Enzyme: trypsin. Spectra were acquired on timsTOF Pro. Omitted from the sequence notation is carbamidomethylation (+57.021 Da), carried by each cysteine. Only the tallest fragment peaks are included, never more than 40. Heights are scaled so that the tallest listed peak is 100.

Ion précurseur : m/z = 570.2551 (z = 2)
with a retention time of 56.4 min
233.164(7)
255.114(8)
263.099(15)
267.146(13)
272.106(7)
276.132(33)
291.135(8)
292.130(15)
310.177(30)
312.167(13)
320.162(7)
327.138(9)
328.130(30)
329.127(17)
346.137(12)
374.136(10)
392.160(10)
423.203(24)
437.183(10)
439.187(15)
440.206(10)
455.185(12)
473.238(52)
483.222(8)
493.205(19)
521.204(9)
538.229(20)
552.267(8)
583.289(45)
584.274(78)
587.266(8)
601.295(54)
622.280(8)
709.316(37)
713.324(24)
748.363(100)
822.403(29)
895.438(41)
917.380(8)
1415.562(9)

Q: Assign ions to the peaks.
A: 310.177 [y2+], 473.238 [y3+], 601.295 [y4+], 748.363 [y5+], 895.438 [y6+], 583.289 [y4-H2O+], 584.274 [y4-NH3+], 374.136 [b3-H2O+], 521.204 [b4-H2O+], 263.099 [internal-DF], 276.132 [internal-FQ], 292.130 [internal-QY], 423.203 [internal-FFQ], 538.229 [internal-DFFQ]

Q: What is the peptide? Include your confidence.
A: EDFFQYYK
Conf.: 99%
Competing matches: none in contention

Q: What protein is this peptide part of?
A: ZP domain-containing protein (GSONMT00023065001, A0A060Z557, Oncorhynchus mykiss), residues 85 to 92 (shared; other genes: 3).